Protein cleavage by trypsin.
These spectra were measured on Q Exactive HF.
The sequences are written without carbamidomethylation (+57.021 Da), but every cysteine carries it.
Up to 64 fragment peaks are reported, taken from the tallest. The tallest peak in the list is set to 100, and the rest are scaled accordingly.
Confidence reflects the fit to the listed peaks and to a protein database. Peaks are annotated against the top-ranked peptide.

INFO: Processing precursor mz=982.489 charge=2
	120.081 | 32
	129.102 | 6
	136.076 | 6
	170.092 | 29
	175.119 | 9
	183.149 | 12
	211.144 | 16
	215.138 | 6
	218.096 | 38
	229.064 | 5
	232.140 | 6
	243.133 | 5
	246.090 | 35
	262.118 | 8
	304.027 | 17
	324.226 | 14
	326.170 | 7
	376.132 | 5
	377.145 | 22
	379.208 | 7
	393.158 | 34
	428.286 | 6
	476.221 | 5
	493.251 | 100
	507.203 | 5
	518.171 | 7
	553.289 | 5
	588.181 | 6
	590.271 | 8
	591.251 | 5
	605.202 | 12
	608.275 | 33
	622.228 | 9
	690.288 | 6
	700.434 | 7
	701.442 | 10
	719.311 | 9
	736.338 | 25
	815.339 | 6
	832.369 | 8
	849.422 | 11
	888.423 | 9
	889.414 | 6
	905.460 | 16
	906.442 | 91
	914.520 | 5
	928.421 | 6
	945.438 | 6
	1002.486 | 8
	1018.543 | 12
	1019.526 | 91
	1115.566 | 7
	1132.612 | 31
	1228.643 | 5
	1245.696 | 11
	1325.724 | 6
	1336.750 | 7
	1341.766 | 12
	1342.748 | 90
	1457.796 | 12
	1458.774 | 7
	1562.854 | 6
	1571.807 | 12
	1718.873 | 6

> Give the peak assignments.
175.12 (y1) | 232.14 (y2) | 379.21 (y3) | 493.25 (y4) | 608.28 (y5) | 736.34 (y6) | 849.42 (y7) | 906.44 (y8) | 1019.53 (y9) | 1132.61 (y10) | 1245.70 (y11) | 1342.75 (y12) | 1571.81 (y14) | 1718.87 (y15) | 246.09 (b2) | 393.16 (b3) | 507.20 (b4) | 622.23 (b5) | 832.37 (b7) | 1228.64 (b11) | 476.22 (y4-NH3) | 591.25 (y5-NH3) | 719.31 (y6-NH3) | 889.41 (y8-NH3) | 1325.72 (y12-NH3) | 229.06 (b2-NH3) | 376.13 (b3-NH3) | 605.20 (b5-NH3) | 815.34 (b7-NH3) | 928.42 (b8-NH3) | 218.10 (a2) | 183.15 (internal-PL-CO) | 211.14 (internal-PL) | 262.12 (internal-FN) | 324.23 (internal-PLI) | 326.17 (internal-DPL) | 377.15 (internal-FND) | 120.08 (imm F)

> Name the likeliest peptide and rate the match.
NMFNDPLILGIQN[Deamidated]NFGR
Probability: 0.95
Alternatives: none

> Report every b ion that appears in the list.
b2, b3, b4, b5, b7 and b11.

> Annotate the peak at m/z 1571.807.
The peak at m/z 1571.807 is the ion y14, which here means the last 14 residues (NDPLILGIQNNFGR), charge 1+.

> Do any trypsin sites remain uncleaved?
No.

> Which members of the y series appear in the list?
y1, y2, y3, y4, y5, y6, y7, y8, y9, y10, y11, y12, y14 and y15.